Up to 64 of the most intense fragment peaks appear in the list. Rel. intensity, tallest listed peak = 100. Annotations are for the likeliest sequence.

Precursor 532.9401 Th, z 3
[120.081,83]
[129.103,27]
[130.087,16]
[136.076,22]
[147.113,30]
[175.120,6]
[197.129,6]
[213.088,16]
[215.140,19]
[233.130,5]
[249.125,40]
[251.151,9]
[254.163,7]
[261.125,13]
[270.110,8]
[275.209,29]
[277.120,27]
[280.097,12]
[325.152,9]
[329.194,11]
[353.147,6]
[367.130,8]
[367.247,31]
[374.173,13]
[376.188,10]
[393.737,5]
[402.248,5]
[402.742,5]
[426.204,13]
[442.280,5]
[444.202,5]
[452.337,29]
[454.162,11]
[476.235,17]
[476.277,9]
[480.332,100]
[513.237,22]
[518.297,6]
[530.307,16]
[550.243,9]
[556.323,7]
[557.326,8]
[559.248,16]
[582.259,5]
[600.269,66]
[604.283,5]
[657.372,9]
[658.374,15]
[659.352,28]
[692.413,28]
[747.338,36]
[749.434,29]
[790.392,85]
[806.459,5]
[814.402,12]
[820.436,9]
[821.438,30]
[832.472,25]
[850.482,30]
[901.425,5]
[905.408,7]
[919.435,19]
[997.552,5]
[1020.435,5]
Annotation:
y1 147.113
y2 275.209
y3 426.204
y4 513.237
y5 600.269
y6 747.338
y6²⁺ 374.173
y8 905.408
y9 1020.435
y10²⁺ 559.248
b2 254.163
b3 367.247
b4 480.332
b6 692.413
b7 749.434
b8 850.482
b9 997.552
y1-H2O 129.103
y1-NH3 130.087
y5-H2O 582.259
y8-H2O²⁺ 444.202
y10-H2O²⁺ 550.243
b3-H2O²⁺ 175.120
b8-H2O 832.472
a4 452.337
int(PD) 213.088
int(TF) 249.125
int(PDG) 270.110
int(C(+47.98)K) 280.097
int(SC(+47.98)K) 367.130
int(SSC(+47.98)K) 454.162
F immonium 120.081
Shortlist:
1) RPLLPDGTFSSC(+47.98)KK (prob. 0.90)
PTMs: trioxidation on C12 | Formula: C68H113N19O23S | Mass error: +0.5 ppm | Backbone bonds with an ion: 12 of 13 | Protein's organism: Homo sapiens | Residues the ladder does not order: R1-P2

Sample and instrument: The specimen is from Homo sapiens. Proteins were proteolysed with trypsin. Fragmentation by HCD; spectra measured on Orbitrap Fusion Lumos.